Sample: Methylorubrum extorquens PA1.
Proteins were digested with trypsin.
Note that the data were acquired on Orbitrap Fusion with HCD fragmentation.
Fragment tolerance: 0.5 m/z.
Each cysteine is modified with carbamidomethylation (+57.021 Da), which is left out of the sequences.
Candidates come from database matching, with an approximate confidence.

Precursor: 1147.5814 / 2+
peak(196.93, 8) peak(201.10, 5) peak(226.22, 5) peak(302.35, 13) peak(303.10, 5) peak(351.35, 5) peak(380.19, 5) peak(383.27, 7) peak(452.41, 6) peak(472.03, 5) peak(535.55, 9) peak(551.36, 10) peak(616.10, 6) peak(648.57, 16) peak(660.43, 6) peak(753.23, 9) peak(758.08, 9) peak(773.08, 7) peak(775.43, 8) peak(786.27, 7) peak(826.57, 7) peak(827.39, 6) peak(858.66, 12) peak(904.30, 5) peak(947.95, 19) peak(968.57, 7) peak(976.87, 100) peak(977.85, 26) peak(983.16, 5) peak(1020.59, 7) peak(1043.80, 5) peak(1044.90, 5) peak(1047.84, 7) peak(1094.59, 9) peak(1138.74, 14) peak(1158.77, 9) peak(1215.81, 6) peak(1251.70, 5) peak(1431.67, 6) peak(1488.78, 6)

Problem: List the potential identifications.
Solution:
1. AETVSVYLTDGDGKPLPAEGFK (confidence 99%)

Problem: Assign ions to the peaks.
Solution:
| m/z | ion |
|---|---|
| 201.10 | b_2 |
| 302.35 | b_3 |
| 351.35 | y_3 |
| 383.27 | b_4-H2O |
| 551.36 | y_5 |
| 648.57 | y_6 |
| 773.08 | y_15++ |
| 858.66 | y_8 |
| 904.30 | y_17++ |
| 947.95 | y_18++ |
| 968.57 | y_9-H2O |
| 1043.80 | y_10 |
| 1047.84 | y_20++ |
| 1138.74 | parent-H2O++ |
| 1158.77 | y_11 |
| 1215.81 | y_12 |
| 1251.70 | b_12 |
| 1431.67 | y_14 |

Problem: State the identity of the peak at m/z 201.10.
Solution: Ion: b_2. m/z: 201.10. Corresponds to the first 2 residues (AE), charge 1+.

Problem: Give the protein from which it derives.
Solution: Uncharacterized protein (KEC54_15845, A0AAX3W978), residues 50 to 71 (shared; other genes: 2).